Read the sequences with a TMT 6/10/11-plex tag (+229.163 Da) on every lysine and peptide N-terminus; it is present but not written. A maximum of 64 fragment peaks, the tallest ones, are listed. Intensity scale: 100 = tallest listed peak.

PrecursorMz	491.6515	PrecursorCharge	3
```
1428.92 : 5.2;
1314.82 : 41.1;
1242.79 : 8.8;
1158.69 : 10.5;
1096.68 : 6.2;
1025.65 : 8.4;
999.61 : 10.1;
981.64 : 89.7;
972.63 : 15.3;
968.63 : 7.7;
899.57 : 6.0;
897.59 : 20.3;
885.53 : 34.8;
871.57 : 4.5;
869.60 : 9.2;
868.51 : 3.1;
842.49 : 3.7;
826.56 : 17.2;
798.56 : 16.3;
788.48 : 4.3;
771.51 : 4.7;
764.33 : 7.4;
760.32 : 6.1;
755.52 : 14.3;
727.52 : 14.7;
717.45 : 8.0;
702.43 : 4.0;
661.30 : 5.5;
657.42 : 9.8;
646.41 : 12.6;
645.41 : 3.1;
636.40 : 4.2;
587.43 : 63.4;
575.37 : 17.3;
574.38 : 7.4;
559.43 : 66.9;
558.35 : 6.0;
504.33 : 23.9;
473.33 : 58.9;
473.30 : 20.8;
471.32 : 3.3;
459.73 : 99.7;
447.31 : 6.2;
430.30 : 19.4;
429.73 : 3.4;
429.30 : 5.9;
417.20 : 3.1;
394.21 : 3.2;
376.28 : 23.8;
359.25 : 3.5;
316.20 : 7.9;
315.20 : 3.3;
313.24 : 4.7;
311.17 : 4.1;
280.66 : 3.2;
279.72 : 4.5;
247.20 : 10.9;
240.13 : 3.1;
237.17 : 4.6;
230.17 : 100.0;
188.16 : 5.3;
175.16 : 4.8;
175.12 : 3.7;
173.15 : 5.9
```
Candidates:
#1 KPSGATPK (confidence 0.99)
Molecular formula: C58[13C]12H120N13[15N]3O17 | Theoretical neutral mass: 1471.9331 Da | Backbone bonds with an ion: 6 of 7 | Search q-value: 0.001 | Protein: H1.5 linker histone, cluster member (H1-5, A0A8C0P557) | Taxon: Canis lupus | Neutral mass: 1471.933 Da | Order not fixed by the main ion series: P2-S3
Annotated peaks: 230.17 (tag ion), 237.17 (y(2)++), 359.25 (y(1)-NH3), 376.28 (y(1)), 473.33 (y(2)), 559.43 (a(1)), 574.38 (y(3)), 587.43 (b(1)), 645.41 (y(4)), 702.43 (y(5)), 771.51 (b(3)), 868.51 (y(7)-H2O), 871.57 (a(5)), 899.57 (b(5))

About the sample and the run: The biological source of the sample is Canis lupus familiaris. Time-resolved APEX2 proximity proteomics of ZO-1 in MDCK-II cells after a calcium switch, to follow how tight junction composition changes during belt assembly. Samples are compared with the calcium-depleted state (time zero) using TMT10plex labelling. The sample: strain: MDCK-II. Proteolysis was carried out with trypsin. Data were collected on Orbitrap Fusion Lumos.